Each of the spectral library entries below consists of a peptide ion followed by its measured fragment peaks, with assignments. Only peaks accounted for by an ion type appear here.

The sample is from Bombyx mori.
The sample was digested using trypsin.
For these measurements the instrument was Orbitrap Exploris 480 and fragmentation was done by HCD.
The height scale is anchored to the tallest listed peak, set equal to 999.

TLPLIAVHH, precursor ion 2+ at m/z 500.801
110.07 305 imm H
143.12 84 int AV-CO
156.08 382 y1
157.13 60 int IA-CO
171.11 41 int AV
183.15 534 int LP-CO
185.13 32 int IA
187.14 999 a2
211.14 423 int LP
215.14 159 b2
237.14 39 int VH
275.13 240 y2-H2O
293.14 231 y2
308.17 73 int AVH
324.23 78 int LPL
392.21 79 y3
393.74 332 y7++
395.27 142 int PLIA
421.26 102 int IAVH
463.24 220 y4
494.34 105 int PLIAV
576.33 494 y5
631.40 157 int PLIAVH
689.41 227 y6
786.46 290 y7
ID confidence: confident, 99%